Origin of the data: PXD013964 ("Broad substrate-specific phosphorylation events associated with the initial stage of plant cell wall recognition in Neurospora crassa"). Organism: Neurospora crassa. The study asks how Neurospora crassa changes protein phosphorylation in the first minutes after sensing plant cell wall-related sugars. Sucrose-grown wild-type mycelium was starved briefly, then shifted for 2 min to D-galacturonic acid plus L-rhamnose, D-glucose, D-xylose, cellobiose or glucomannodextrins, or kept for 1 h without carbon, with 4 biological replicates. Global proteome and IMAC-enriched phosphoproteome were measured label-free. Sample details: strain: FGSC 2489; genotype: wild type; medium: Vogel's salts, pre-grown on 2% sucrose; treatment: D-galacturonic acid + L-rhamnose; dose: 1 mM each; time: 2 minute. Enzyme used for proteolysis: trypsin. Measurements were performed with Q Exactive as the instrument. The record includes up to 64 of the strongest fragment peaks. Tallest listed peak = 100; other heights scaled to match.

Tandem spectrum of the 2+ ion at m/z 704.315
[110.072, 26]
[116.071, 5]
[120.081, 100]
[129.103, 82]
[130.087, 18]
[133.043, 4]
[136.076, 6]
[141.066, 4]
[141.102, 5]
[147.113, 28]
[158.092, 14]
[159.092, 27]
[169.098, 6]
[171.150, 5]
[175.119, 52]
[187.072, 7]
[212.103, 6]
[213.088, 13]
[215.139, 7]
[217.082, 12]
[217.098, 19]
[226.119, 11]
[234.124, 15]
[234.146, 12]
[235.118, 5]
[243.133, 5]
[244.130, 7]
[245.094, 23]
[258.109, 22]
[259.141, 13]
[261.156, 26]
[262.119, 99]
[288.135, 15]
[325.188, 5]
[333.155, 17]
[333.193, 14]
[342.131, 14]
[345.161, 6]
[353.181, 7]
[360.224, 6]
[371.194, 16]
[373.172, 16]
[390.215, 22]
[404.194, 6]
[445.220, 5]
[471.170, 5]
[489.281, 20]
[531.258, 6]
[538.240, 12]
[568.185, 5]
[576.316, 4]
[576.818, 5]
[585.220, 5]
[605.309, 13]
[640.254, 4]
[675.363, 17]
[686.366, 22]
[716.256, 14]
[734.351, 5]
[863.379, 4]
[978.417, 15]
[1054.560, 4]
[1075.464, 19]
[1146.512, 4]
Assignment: FNAPDEENMVNK
Probability: 0.99
Competing matches: -
Theoretical neutral mass: 1406.6136 Da
Explained intensity: 55%
Backbone bonds with an ion: 8 of 11
Taxon: Neurospora crassa
Precursor neutral mass: 1406.615 Da
Residues the ladder does not order: F1-N2, D5-E6, N8-M9
What each peak is:
* 120.081 = F immonium
* 129.103 = y1-H2O
* 130.087 = y1-NH3
* 141.102 = int(AP-CO)
* 147.113 = y1
* 169.098 = int(AP)
* 213.088 = int(PD)
* 234.124 = a2
* 244.130 = y2-NH3
* 245.094 = b2-NH3
* 261.156 = y2
* 262.119 = b2
* 333.155 = b3
* 342.131 = int(PDE)
* 345.161 = int(NMV)
* 360.224 = y3
* 471.170 = int(PDEE)
* 538.240 = y9²⁺
* 585.220 = int(PDEEN)
* 605.309 = y5
* 716.256 = int(PDEENM)
* 734.351 = y6
* 978.417 = y8
* 1075.464 = y9
* 1146.512 = y10